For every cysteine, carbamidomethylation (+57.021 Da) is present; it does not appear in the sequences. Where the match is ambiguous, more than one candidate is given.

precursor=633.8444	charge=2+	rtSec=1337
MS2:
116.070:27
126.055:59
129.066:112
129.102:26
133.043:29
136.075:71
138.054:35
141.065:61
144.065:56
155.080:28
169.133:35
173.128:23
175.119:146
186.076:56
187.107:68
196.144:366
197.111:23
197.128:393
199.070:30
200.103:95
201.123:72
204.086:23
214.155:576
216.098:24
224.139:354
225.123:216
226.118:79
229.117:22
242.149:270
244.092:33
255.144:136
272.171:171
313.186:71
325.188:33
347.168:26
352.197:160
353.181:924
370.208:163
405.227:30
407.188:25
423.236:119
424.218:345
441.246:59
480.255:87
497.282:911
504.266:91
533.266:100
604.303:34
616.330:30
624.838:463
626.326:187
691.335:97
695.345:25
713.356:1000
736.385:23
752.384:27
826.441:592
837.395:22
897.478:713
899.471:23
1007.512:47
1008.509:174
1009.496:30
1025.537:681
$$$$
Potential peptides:
  QLQALSEPQPR [0.99]
PTMs: none; Formula: C54H91N17O18; Cleavages seen: 8 of 10; Precursor neutral mass: 1265.674 Da; Stretches of unproven order: Q1-L2, P8-Q9
Interpreted peaks: int. LS-CO at 173.13, y1 at 175.12, int. QA at 200.10, int. LS at 201.12, a2 at 214.16, b2-H2O at 224.14, b2-NH3 at 225.12, int. PQ at 226.12, b2 at 242.15, y2-NH3 at 255.14, y2 at 272.17, int. LQA at 313.19, b3-H2O at 352.20, b3-NH3 at 353.18, b3 at 370.21, b4-H2O at 423.24, b4-NH3 at 424.22, b4 at 441.25, y4-NH3 at 480.26, y4 at 497.28, y9-H2O(2+) at 504.27, precursor-H2O(2+) at 624.84, y5 at 626.33, y6-H2O at 695.35, y6 at 713.36, y7 at 826.44, y8 at 897.48, y9-NH3 at 1008.51, y9 at 1025.54

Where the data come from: Organism: Homo sapiens. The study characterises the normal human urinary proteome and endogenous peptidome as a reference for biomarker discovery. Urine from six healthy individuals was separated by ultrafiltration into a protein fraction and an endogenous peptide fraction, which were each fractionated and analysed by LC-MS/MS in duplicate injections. Conditions of this sample: material: urine; clinical group: healthy; extract: protein fraction (ultrafiltration retentate, digested); fraction: fraction 3-5; method: LC-MS/MS, Q Exactive. Fragmentation technique: HCD.